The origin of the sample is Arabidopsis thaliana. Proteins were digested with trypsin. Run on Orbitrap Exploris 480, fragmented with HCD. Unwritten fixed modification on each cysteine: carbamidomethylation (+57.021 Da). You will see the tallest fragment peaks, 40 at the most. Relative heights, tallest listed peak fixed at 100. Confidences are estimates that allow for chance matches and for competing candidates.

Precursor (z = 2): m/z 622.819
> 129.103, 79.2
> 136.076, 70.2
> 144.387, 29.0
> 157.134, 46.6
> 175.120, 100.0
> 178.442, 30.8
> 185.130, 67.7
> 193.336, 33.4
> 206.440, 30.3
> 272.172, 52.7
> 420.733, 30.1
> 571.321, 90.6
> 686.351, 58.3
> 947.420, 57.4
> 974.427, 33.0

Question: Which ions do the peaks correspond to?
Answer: a2 157.134, y1 175.120, b2 185.130, y2 272.172, y5 571.321, y6 686.351, y8 947.420

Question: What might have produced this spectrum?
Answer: IAINM(ox)DPTTPR (prob. 99%)

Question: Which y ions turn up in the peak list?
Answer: y1, y2, y5, y6 and y8.

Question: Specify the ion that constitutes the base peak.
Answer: m/z 175.120 is identified as y1, representing the last residue (R), charge 1+.

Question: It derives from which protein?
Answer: Peroxidase 73 (PER73, Q43873), residues 244 to 254 (not unique: other genes encoding it, 1).